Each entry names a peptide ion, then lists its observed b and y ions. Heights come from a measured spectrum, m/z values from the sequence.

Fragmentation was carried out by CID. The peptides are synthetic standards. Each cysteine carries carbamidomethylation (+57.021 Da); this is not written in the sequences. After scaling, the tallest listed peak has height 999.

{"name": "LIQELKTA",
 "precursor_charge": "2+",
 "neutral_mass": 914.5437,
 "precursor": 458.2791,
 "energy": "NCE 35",
 "ions": [[191.103, 347, "y2"], [227.175, 387, "b2"], [319.198, 204, "y3"], [345.195, 571, "y6++"], [355.234, 224, "b3"], [363.231, 82, "b6++"], [401.737, 122, "y7++"], [413.755, 714, "b7++"], [432.282, 184, "y4"], [484.277, 143, "b4"], [561.324, 285, "y5"], [597.361, 408, "b5"], [689.383, 999, "y6"], [725.456, 428, "b6"], [802.467, 20, "y7"], [826.503, 163, "b7"]]}

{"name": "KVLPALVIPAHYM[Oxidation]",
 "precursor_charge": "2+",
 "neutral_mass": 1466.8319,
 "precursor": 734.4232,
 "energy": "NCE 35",
 "ions": [[329.117, 80, "y2"], [341.255, 190, "b3"], [466.175, 100, "y3"], [509.345, 40, "b5"], [537.213, 10, "y4"], [564.299, 120, "y10++"], [570.369, 190, "b11++"], [620.842, 270, "y11++"], [622.429, 140, "b6"], [634.265, 589, "y5"], [651.900, 210, "b12++"], [721.497, 210, "b7"], [747.349, 340, "y6"], [834.581, 370, "b8"], [846.418, 270, "y7"], [931.634, 10, "b9"], [959.502, 120, "y8"], [1002.671, 90, "b10"], [1030.539, 60, "y9"], [1127.592, 999, "y10"], [1139.730, 160, "b11"], [1240.676, 110, "y11"], [1302.793, 10, "b12"], [1339.744, 50, "y12"]]}

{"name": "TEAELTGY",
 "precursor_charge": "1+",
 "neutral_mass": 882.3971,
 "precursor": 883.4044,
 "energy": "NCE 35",
 "ions": [[302.135, 83, "b3"], [340.150, 59, "y3"], [431.177, 166, "b4"], [453.234, 214, "y4"], [544.261, 595, "b5"], [582.277, 166, "y5"], [645.309, 999, "b6"], [653.314, 238, "y6"], [702.330, 820, "b7"]]}

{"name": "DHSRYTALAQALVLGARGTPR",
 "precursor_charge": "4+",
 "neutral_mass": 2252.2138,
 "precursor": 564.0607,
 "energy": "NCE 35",
 "ions": [[175.119, 17, "y1"], [253.093, 86, "b2"], [272.172, 34, "y2"], [373.219, 34, "y3"], [380.672, 52, "b6++"], [381.856, 34, "b10+++"], [405.535, 17, "b11+++"], [413.582, 34, "y12+++"], [414.246, 224, "y8++"], [430.241, 52, "y4"], [437.261, 34, "y13+++"], [443.230, 17, "b12+++"], [463.780, 344, "y9++"], [472.733, 310, "b8++"], [474.956, 52, "y14+++"], [496.226, 34, "b4"], [498.635, 17, "y15+++"], [513.947, 17, "b14+++"], [532.318, 69, "y16+++"], [532.955, 34, "b15+++"], [555.841, 103, "y11++"], [556.634, 138, "b16+++"], [586.342, 34, "y5"], [607.799, 276, "b11++"], [608.667, 293, "b17+++"], [619.870, 17, "y12++"], [627.674, 34, "b18+++"], [638.706, 103, "y18+++"], [655.389, 689, "y13++"], [659.290, 52, "b5"], [661.357, 17, "b19+++"], [664.341, 138, "b12++"], [667.717, 999, "y19+++"], [693.708, 34, "b20+++"], [711.931, 155, "y14++"], [714.401, 103, "y7"], [747.449, 138, "y15++"], [760.337, 52, "b6"], [770.418, 34, "b14++"], [797.973, 17, "y16++"], [798.928, 17, "b15++"], [831.374, 190, "b7"], [926.553, 34, "y9"], [944.458, 121, "b8"], [1015.496, 103, "b9"]]}

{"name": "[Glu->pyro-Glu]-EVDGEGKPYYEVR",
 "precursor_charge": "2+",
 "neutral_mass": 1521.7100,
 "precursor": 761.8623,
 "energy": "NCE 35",
 "ions": [[274.187, 90, "y2"], [326.135, 10, "b3"], [383.156, 30, "b4"], [403.230, 30, "y3"], [413.708, 10, "y6++"], [506.267, 60, "y8++"], [512.199, 20, "b5"], [566.293, 40, "y4"], [569.220, 20, "b6"], [599.299, 300, "y10++"], [656.812, 60, "y11++"], [697.315, 10, "b7"], [729.357, 50, "y5"], [826.409, 999, "y6"], [954.504, 30, "y7"], [957.431, 10, "b9"], [1011.526, 140, "y8"], [1249.537, 50, "b11"], [1348.606, 10, "b12"]]}

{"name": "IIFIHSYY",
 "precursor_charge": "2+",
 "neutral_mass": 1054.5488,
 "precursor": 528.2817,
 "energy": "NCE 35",
 "ions": [[182.081, 140, "y1"], [227.175, 260, "b2"], [374.244, 40, "b3"], [415.198, 40, "y6++"], [432.177, 10, "y3"], [437.745, 60, "b7++"], [487.328, 10, "b4"], [569.235, 40, "y4"], [624.387, 20, "b5"], [682.320, 60, "y5"], [711.419, 20, "b6"], [829.388, 999, "y6"], [874.482, 280, "b7"], [942.472, 30, "y7"]]}

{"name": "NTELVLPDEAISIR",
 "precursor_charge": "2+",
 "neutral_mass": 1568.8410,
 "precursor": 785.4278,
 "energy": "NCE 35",
 "ions": [[375.235, 60, "y3"], [488.319, 30, "y4"], [556.819, 10, "y10++"], [557.293, 380, "b5"], [559.356, 20, "y5"], [670.377, 360, "b6"], [677.882, 30, "y12++"], [688.399, 20, "y6"], [767.430, 20, "b7"], [803.426, 20, "y7"], [900.479, 999, "y8"], [1011.499, 10, "b9"], [1013.563, 799, "y9"], [1082.536, 20, "b10"], [1112.631, 260, "y10"], [1195.620, 60, "b11"], [1225.715, 80, "y11"], [1354.758, 20, "y12"], [1395.737, 10, "b13"]]}

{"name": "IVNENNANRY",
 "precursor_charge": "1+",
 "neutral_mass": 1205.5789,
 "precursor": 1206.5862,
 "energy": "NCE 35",
 "ions": [[452.225, 30, "y3"], [523.262, 110, "y4"], [570.288, 70, "b5"], [637.305, 110, "y5"], [684.331, 30, "b6"], [751.348, 999, "y6"], [755.368, 90, "b7"], [869.411, 30, "b8"], [880.391, 140, "y7"], [994.434, 80, "y8"], [1025.512, 649, "b9"], [1093.502, 70, "y9"]]}